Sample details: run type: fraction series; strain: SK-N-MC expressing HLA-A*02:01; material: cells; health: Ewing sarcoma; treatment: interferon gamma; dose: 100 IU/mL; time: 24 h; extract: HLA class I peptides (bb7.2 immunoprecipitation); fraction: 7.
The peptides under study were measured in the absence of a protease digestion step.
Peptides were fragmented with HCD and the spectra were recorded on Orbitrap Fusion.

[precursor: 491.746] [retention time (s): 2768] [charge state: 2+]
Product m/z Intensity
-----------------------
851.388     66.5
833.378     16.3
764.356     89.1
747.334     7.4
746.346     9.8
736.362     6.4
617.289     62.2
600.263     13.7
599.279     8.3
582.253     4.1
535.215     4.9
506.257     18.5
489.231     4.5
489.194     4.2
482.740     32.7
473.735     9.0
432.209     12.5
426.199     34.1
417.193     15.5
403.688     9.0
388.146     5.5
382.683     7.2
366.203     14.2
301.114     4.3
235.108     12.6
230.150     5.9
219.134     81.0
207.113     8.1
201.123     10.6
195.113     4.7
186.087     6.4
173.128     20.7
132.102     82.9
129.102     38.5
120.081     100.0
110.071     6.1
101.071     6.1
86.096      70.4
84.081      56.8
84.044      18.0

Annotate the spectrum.
mz,ion
84.044,immonium Q-NH3
84.081,immonium K-NH3
86.096,immonium L/I
101.071,immonium Q
120.081,immonium F
132.102,y1
186.087,int GQ
201.123,y2-H2O
207.113,int FS-CO
219.134,y2
230.150,b2
235.108,int FS
301.114,int DGQ
366.203,y3
382.683,b7++
388.146,int SDGQ
417.193,b8-H2O++
426.199,b8++
432.209,b4
482.740,precursor-H2O++
489.231,b5
599.279,b6-H2O
600.263,b6-NH3
617.289,b6
736.362,a7
746.346,b7-H2O
747.334,b7-NH3
764.356,b7
833.378,b8-H2O
851.388,b8

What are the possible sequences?
KTSDGQFSL, probability 99%

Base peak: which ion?
The ion immonium F gives the peak at m/z 120.081; it corresponds to the immonium ion of phenylalanine.

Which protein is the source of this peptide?
Zinc finger protein 740 (ZNF740, Q8NDX6), residues 185 to 193.